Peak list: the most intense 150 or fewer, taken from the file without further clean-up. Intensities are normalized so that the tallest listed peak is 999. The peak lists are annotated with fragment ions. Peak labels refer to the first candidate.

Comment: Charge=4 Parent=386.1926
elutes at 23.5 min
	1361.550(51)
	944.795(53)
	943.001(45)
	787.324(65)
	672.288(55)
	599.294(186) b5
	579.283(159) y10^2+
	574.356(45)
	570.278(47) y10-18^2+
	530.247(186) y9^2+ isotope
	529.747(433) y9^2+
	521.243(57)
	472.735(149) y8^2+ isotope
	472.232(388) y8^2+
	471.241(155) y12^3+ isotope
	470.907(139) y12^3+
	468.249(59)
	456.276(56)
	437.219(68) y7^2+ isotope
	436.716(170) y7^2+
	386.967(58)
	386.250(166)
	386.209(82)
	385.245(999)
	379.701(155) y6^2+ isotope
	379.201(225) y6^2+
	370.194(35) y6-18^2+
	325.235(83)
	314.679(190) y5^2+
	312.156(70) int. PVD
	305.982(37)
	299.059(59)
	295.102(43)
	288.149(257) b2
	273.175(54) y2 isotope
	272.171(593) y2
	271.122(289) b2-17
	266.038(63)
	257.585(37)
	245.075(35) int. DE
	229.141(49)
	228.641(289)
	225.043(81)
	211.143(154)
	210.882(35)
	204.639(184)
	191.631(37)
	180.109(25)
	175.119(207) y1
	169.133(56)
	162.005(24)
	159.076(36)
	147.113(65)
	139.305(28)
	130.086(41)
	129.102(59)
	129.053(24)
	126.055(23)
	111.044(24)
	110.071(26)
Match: MRPVDADEAREPR, probability 99%
Formula: C62H104N22O22S
Calculated monoisotopic mass: 1540.7416 Da
Intensity explained: 55%
Bond coverage: 10 of 12
Protein's organism: Homo sapiens
Order not fixed by the main ion series: A9-E11

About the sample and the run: Sampled organism(s): Homo sapiens. Digestion of the proteins employed trypsin. The data were collected using HCD fragmentation.